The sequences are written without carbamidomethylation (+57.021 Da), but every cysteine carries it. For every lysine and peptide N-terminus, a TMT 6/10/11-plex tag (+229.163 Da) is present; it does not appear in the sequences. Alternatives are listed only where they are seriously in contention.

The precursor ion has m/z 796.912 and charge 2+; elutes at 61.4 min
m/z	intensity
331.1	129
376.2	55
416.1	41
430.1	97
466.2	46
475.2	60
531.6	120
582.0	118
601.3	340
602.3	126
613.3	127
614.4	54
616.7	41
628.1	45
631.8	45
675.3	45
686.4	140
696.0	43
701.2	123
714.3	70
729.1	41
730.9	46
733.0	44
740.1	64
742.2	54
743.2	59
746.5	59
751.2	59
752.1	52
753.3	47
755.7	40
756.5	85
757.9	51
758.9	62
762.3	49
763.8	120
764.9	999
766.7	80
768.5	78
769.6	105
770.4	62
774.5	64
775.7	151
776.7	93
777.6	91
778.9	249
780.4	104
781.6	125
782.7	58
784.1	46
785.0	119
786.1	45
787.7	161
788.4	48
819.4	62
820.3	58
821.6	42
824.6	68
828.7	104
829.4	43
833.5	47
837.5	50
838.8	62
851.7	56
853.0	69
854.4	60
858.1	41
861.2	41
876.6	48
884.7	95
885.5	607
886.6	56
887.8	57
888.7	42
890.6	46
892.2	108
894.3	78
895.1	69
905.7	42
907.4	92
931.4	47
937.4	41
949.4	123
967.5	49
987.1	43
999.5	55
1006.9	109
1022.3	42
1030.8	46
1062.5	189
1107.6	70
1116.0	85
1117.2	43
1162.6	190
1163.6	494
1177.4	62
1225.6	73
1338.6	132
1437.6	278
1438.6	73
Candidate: ADIGDTM[Oxidation]IYLVH 90%
Elemental formula: C68[13C]4H114N15[15N]O22S | Theoretical neutral mass: 1591.8119 Da | Cleavages seen: 7 of 11 | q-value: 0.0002 | Measured neutral mass: 1591.809 Da | Residues the ladder does not order: A1-D2, I3-D5, T6-M7
Peaks accounted for: [(892.2, "y7"), (1177.4, "y10"), (416.1, "b2"), (701.2, "b5"), (949.4, "b7"), (1062.5, "b8"), (1225.6, "b9"), (1338.6, "b10"), (1437.6, "b11"), (931.4, "b7-H2O"), (787.7, "precursor-H2O++"), (1438.6, "b11 13C")]

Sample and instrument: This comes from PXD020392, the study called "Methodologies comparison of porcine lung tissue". Derived from Sus scrofa domesticus. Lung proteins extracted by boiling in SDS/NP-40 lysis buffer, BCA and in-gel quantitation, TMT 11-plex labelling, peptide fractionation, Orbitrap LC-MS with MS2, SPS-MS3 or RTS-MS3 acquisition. Experimental condition: material: lung tissue; tmt mix: control and hydrogen sulfide inhalation lung samples; fraction: fraction 4. The peptides result from digestion with trypsin. Run on Orbitrap Fusion Lumos, fragmented with CID. The fragment scans are low resolution (about ±0.5 m/z).